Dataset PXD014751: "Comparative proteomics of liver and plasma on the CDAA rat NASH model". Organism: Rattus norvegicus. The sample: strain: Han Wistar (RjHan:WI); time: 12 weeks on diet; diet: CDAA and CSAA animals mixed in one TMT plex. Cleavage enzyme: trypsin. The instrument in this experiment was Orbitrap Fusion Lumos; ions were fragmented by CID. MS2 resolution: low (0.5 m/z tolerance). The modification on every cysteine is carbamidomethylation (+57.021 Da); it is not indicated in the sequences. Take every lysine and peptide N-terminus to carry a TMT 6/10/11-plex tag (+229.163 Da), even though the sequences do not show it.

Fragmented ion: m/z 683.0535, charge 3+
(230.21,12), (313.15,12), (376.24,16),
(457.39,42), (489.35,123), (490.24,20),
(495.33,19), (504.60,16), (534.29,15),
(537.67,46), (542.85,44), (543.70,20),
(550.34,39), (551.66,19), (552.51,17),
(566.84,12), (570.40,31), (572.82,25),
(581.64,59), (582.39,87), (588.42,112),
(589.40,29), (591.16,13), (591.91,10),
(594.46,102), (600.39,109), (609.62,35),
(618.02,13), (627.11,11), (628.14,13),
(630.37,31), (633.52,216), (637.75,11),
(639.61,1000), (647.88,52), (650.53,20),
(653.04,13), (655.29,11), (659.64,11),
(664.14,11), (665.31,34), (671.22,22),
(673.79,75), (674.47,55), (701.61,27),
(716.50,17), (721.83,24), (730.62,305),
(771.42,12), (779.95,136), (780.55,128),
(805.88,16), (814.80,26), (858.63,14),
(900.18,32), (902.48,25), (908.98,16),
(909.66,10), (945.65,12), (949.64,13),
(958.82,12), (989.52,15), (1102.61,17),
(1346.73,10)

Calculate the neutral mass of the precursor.
2046.139 Da. Working: subtract the proton mass 1.00728 from the m/z, then multiply by 3.

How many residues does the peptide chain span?
It has 14 residues.

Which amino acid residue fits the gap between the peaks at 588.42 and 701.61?
Between the peaks lies a gap of 113.19, matching leucine or isoleucine (L/I), for which the residue mass is 113.08.

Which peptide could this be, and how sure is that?
1. ALENNMSLDEIVKL	99%

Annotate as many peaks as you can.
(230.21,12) ?, (313.15,12) ?, (376.24,16) ?,
(457.39,42) ?, (489.35,123) y2, (490.24,20) y2 iso1,
(495.33,19) ?, (504.60,16) ?, (534.29,15) ?,
(537.67,46) ?, (542.85,44) b8-H2O^2, (543.70,20) ?,
(550.34,39) ?, (551.66,19) ?, (552.51,17) ?,
(566.84,12) ?, (570.40,31) y3-H2O, (572.82,25) ?,
(581.64,59) ?, (582.39,87) ?, (588.42,112) y3,
(589.40,29) y3 iso1, (591.16,13) ?, (591.91,10) ?,
(594.46,102) ?, (600.39,109) b9-H2O^2, (609.62,35) b9^2,
(618.02,13) ?, (627.11,11) ?, (628.14,13) ?,
(630.37,31) ?, (633.52,216) ?, (637.75,11) ?,
(639.61,1000) ?, (647.88,52) ?, (650.53,20) ?,
(653.04,13) ?, (655.29,11) ?, (659.64,11) ?,
(664.14,11) ?, (665.31,34) ?, (671.22,22) ?,
(673.79,75) b10^2, (674.47,55) ?, (701.61,27) y4,
(716.50,17) ?, (721.83,24) ?, (730.62,305) b11^2,
(771.42,12) ?, (779.95,136) b12^2, (780.55,128) ?,
(805.88,16) ?, (814.80,26) ?, (858.63,14) ?,
(900.18,32) ?, (902.48,25) b6, (908.98,16) ?,
(909.66,10) ?, (945.65,12) ?, (949.64,13) ?,
(958.82,12) ?, (989.52,15) ?, (1102.61,17) ?,
(1346.73,10) ?

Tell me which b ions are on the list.
b6, b9, b10, b11 and b12.

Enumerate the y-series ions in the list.
y2, y3 and y4.

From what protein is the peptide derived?
Carbamoyl-phosphate synthase [ammonia], mitochondrial (Cps1, P07756), residues 857 to 870.

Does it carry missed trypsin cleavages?
Total missed: 1 (after K13).